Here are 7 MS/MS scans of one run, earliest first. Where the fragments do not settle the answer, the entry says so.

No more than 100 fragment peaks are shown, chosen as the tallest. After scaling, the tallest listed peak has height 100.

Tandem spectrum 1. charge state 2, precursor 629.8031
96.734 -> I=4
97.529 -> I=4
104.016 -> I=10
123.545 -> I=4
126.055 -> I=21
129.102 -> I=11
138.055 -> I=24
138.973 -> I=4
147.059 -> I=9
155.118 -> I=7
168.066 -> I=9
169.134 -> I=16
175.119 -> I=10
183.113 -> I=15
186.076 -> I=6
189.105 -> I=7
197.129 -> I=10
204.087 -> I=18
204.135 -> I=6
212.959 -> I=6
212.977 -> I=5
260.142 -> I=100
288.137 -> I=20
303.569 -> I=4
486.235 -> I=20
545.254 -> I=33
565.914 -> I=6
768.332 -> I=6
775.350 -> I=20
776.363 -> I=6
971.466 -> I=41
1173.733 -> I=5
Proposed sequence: C[Propionamide]LPVTEPEN[Deamidated]GK - 0.70
Peak assignments: y1-18 at 129.102 | a1 at 147.059 | int PV-28 at 169.134 | int PV at 197.129 | y2 at 204.135 | a2 at 260.142 | b2 at 288.137 | y9^2 at 486.235 | y5 at 545.254 | y7 at 775.350 | y9 at 971.466

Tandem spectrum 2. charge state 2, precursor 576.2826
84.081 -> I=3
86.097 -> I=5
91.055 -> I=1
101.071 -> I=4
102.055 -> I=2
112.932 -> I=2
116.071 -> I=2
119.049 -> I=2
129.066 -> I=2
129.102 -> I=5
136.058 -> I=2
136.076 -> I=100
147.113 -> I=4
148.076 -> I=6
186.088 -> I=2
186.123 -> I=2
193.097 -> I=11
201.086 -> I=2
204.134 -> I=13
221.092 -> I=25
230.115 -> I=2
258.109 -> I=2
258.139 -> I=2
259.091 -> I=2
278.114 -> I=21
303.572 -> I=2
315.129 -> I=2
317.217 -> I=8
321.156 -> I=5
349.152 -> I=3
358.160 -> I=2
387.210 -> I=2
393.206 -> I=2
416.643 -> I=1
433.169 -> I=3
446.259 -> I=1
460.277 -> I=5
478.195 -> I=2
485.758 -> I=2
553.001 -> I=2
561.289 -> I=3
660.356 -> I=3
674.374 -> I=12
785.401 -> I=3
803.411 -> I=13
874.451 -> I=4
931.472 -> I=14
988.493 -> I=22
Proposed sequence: YGGAEVDE[Methyl]LGK - 0.55 / YGGAE[Methyl]VDELGK - 0.30
The fragments leave the site open.
Species: Bos taurus
Peak assignments, assuming the first: imm. K-17 at 84.081 | imm. L/I at 86.097 | int GA-28 at 101.071 | imm. E at 102.055 | int GA at 129.066 | y1-18 at 129.102 | imm. Y at 136.076 | y1 at 147.113 | int GGA at 186.088 | y2-18 at 186.123 | a2 at 193.097 | int AE at 201.086 | y2 at 204.134 | b2 at 221.092 | int GAE at 258.109 | int DE[Methyl] at 259.091 | b3 at 278.114 | int GGAE at 315.129 | y3 at 317.217 | a4 at 321.156 | b4 at 349.152 | int VDE[Methyl] at 358.160 | y7-18^2 at 393.206 | y4 at 460.277 | b5 at 478.195 | y6 at 674.374 | y7-18 at 785.401 | y7 at 803.411 | y8 at 874.451 | y9 at 931.472 | y10 at 988.493

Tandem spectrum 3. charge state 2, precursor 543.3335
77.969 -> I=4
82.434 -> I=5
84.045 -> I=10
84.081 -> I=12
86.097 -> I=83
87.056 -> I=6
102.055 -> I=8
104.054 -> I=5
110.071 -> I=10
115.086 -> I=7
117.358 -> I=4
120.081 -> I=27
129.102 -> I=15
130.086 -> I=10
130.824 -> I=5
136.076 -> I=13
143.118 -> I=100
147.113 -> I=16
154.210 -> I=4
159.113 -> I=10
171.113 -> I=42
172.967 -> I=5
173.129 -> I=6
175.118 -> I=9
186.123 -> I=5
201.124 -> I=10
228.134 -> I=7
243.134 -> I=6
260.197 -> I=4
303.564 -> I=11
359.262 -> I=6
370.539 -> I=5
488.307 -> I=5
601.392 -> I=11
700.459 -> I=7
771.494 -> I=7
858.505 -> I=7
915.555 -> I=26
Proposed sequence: AVGSAVLEVIK - 0.99
Mods: none | Molecular formula: C49H88N12O15 | Species: Bos taurus | Residues whose order the peaks leave open: A1-V2
Peak assignments: imm. E-18 at 84.045 | imm. K-17 at 84.081 | imm. L/I at 86.097 | imm. E at 102.055 | y1-18 at 129.102 | y1-17 at 130.086 | a2 at 143.118 | y1 at 147.113 | b2 at 171.113 | b3 at 228.134 | int LE at 243.134 | y2 at 260.197 | y3 at 359.262 | y4 at 488.307 | y5 at 601.392 | y6 at 700.459 | y7 at 771.494 | y9 at 915.555

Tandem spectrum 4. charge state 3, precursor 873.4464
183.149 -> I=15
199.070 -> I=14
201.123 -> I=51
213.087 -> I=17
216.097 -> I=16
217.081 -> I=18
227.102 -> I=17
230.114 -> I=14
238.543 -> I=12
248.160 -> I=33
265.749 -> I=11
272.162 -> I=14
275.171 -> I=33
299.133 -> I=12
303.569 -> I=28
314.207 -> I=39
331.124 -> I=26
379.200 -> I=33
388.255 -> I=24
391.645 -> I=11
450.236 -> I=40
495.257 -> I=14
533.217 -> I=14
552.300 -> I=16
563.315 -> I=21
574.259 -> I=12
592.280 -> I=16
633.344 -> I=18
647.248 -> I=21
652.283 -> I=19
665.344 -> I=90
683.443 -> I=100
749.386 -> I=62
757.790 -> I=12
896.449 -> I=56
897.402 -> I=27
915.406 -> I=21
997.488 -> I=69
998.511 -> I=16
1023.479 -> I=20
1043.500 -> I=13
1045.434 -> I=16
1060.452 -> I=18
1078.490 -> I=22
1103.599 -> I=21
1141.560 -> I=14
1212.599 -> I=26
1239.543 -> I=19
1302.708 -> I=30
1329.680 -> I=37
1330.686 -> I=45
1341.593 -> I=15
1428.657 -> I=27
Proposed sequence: SILIDESTQATEPEC[Propionamide]M[Oxidation]VPVVLGAK picked at isotope +1 - 0.90
Mods: propionamide on C15 and oxidation on M16 | Molecular formula: C112H189N27O40S2 | Species: Bos taurus | Residues whose order the peaks leave open: S1-I2, I4-E12, P13-E14, C15-V17, P18-V20, G22-K24
Peak assignments: b2 at 201.123 | y3 at 275.171 | b3 at 314.207 | y4 at 388.255 | y10^2 at 552.300 | y12-64^2 at 633.344 | int PEC[Propionamide]M[Oxidation]V at 647.248 | y12^2 at 665.344 | y7 at 683.443 | y10 at 1103.599 | b11-18 at 1141.560 | y12 at 1329.680 | y12 isotope at 1330.686

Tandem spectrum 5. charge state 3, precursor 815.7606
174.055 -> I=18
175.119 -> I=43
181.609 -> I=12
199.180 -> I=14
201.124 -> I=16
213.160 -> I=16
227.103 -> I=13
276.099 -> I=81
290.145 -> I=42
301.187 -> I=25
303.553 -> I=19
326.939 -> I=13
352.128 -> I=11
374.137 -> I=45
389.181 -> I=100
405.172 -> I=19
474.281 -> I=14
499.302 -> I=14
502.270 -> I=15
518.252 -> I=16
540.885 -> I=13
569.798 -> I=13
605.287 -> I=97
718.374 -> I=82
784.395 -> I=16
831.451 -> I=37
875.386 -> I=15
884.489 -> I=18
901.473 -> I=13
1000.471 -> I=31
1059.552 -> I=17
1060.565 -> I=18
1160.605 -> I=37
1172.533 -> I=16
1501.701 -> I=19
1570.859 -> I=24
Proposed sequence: GW[Dioxidation]ILPEM[Oxidation]PSLITDILLSLDDR - 0.85
Mods: dioxidation on W2 and oxidation on M7 | Molecular formula: C109H177N25O36S | Species: Bos taurus | Residues whose order the peaks leave open: G1-W2, P5-M7, P8-I11
Peak assignments: y1 at 175.119 | int SL at 201.124 | int PE at 227.103 | b2 at 276.099 | y2 at 290.145 | int PEM[Oxidation] at 374.137 | b3 at 389.181 | y3 at 405.172 | b4 at 502.270 | y4 at 518.252 | y5 at 605.287 | y6 at 718.374 | y7 at 831.451 | b7 at 875.386 | y9 at 1059.552 | y9 isotope at 1060.565 | y10 at 1160.605 | b13 at 1501.701 | y14 at 1570.859

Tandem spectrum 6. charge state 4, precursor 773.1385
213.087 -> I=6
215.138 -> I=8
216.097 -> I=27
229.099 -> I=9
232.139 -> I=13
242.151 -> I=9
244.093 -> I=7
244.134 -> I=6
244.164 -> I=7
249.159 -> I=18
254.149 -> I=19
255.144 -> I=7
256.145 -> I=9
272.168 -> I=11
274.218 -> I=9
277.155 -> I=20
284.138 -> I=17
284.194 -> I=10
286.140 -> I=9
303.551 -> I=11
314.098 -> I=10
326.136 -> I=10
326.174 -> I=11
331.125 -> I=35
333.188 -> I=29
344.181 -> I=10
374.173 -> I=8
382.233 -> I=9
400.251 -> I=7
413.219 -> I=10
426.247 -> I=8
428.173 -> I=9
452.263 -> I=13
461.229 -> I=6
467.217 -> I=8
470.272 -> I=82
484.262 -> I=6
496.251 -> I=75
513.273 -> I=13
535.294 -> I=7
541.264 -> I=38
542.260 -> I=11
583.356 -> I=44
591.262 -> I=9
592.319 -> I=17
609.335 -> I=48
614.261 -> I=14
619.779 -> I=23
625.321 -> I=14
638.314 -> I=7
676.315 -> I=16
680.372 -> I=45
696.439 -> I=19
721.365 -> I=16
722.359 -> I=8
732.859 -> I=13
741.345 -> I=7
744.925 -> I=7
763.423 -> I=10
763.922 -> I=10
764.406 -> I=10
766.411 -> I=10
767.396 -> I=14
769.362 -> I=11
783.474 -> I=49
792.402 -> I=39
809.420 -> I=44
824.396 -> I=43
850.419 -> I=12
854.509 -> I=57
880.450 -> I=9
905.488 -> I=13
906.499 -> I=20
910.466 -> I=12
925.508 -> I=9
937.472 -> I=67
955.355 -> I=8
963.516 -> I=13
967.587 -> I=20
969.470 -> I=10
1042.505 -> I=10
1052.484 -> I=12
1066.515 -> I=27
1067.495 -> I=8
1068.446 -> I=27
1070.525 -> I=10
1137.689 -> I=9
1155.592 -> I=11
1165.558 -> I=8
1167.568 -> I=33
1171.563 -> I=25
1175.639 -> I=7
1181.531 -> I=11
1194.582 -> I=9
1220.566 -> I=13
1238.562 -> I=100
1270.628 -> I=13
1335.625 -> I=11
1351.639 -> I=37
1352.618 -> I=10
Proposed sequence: SQDPLPWPMLAATLETVATEGAEALYTGR picked at isotope +1 - 0.99
Mods: none | Molecular formula: C137H214N34O45S | Species: Bos taurus | Residues whose order the peaks leave open: S1-Q2, P8-M9, A11-A18, G28-R29
Peak assignments: b2 at 216.097 | y2 at 232.139 | b3-17 at 314.098 | int DPL at 326.174 | b3 at 331.125 | y3 at 333.188 | int TLE at 344.181 | int PMLA at 413.219 | b4 at 428.173 | int PMLAA at 484.262 | y4 at 496.251 | b5 at 541.264 | y5 at 609.335 | b6 at 638.314 | y6 at 680.372 | y7 at 809.420 | b7 at 824.396 | y8 at 880.450 | y9 at 937.472 | b9 at 1052.484 | y10 at 1066.515 | b10 at 1165.558 | y11 at 1167.568

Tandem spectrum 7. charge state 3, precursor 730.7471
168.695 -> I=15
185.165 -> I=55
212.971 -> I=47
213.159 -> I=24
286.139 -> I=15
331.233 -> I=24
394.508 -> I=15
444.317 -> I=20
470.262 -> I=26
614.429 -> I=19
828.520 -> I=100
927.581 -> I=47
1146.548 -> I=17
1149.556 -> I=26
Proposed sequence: VIGIN[Deamidated]GDFFANLVVDAVLAIK picked at isotope +1 - 0.75 / VIGINGDFFAN[Deamidated]LVVDAVLAIK picked at isotope +1 - 0.10
Species: Bos taurus
Peak assignments, assuming the first: a2 at 185.165 | b2 at 213.159 | int GIN[Deamidated] at 286.139 | y3 at 331.233 | y4 at 444.317 | y8 at 828.520 | y9 at 927.581 | b11 at 1149.556

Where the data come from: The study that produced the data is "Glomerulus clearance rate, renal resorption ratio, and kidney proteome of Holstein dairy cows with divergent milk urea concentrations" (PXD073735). Species sampled: Bos taurus. The sample: strain: German Holstein; material: kidney cortex and medulla; medium: total mixed ration, 15% crude protein. Enzyme used for proteolysis: trypsin. Measured on Q Exactive HF.